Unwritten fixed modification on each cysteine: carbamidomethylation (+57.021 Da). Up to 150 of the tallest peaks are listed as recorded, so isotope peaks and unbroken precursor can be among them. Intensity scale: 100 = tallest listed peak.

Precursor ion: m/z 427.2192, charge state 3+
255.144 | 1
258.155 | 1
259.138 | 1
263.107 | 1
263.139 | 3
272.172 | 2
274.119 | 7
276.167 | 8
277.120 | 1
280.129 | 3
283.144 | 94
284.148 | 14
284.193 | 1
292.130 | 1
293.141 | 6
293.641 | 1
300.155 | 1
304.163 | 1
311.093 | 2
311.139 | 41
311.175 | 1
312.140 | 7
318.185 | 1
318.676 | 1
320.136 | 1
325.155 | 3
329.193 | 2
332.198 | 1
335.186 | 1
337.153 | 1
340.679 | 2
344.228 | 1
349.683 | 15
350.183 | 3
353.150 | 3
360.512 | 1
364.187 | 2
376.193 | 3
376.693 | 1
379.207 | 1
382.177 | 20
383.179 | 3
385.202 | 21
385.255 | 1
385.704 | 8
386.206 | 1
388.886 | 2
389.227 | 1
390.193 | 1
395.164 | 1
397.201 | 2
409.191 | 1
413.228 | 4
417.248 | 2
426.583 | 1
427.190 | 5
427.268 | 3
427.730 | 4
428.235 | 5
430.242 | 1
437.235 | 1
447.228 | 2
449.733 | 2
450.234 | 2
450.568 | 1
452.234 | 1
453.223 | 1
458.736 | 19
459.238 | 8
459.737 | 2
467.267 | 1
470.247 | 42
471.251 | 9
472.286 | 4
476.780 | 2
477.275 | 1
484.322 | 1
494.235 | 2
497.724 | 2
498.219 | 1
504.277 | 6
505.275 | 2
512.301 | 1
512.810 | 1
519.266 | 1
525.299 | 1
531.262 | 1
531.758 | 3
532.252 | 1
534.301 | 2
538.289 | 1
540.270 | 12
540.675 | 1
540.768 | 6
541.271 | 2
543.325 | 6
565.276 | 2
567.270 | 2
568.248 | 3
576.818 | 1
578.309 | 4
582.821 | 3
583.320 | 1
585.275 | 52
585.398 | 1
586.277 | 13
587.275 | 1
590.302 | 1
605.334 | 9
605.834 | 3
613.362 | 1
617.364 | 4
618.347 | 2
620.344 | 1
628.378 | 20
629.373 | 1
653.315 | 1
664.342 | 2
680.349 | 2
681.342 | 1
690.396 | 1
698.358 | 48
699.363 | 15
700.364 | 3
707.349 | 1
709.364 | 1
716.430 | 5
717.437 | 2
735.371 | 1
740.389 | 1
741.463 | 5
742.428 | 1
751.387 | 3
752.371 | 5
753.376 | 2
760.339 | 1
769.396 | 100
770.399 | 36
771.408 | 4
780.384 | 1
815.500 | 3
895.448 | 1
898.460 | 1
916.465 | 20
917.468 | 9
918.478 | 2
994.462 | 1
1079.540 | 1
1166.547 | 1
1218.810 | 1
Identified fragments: y2 +TR = 276.17, y3 +H = 413.23, y4 +G = 470.25, y5 +N(deam) = 585.28, y5 2+ = 293.14, y6 +L = 698.36, y6 2+ = 349.68, y7 +A = 769.40, y7 2+ = 385.20, y8 +F = 916.47, y8 2+ = 458.74, y9 2+ +Y = 540.27, y9 3+ = 360.51, b3 +TVY = 364.19, y2-H2O = 258.16, y2-NH3 = 259.14, y4-H2O = 452.23, y4-NH3 = 453.22, y5-H2O = 567.27, y5-NH3 = 568.25, y6-H2O = 680.35, y6-H2O 2+ = 340.68, y7-H2O = 751.39, y7-NH3 = 752.37, y7-H2O 2+ = 376.19, y8-H2O = 898.46, y8-H2O 2+ = 449.73, y9-H2O 2+ = 531.26, y9-NH3 2+ = 531.76, b9-NH3 2+ = 494.24, int. VY = 263.14, int. YF-CO = 283.14, int. ALN(deam) = 300.16, int. YF = 311.14, int. FAL = 332.20, int. YFA = 382.18, int. FALN(deam) = 447.23, int. YF-CO iso1 = 284.15, y5 2+ iso1 = 293.64, int. YF iso1 = 312.14, y6 2+ iso1 = 350.18, y7-H2O 2+ iso1 = 376.69, int. YFA iso1 = 383.18, y7 2+ iso1 = 385.70, y7 2+ iso2 = 386.21, y8-H2O 2+ iso1 = 450.23, y8 2+ iso1 = 459.24, y8 2+ iso2 = 459.74, y4 iso1 = 471.25, y9 2+ iso1 = 540.77, y9 2+ iso2 = 541.27, y5 iso1 = 586.28, y5 iso2 = 587.28, y6 iso1 = 699.36, y6 iso2 = 700.36, y7-NH3 iso1 = 753.38, y7 iso1 = 770.40, y7 iso2 = 771.41, y8 iso1 = 917.47, y8 iso2 = 918.48
Ranked matches:
1) TVYFALN(deam)GHTR	0.99
Molecular formula: C58H86N16O17
Theoretical neutral mass: 1278.6357 Da
Precursor mass error: +0.1 ppm
Share of listed intensity explained: 79%
Species: Myxococcus xanthus
Precursor neutral mass: 1278.636 Da
Residues whose order the peaks leave open: T1-V2, T10-R11

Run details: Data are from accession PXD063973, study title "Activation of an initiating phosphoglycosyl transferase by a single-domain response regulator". Biological source: Myxococcus xanthus DK 1622. Sample conditions: strain: DK1622 background; material: cells. The sample was digested using trypsin. Instrument and fragmentation method: Orbitrap Exploris 480, HCD.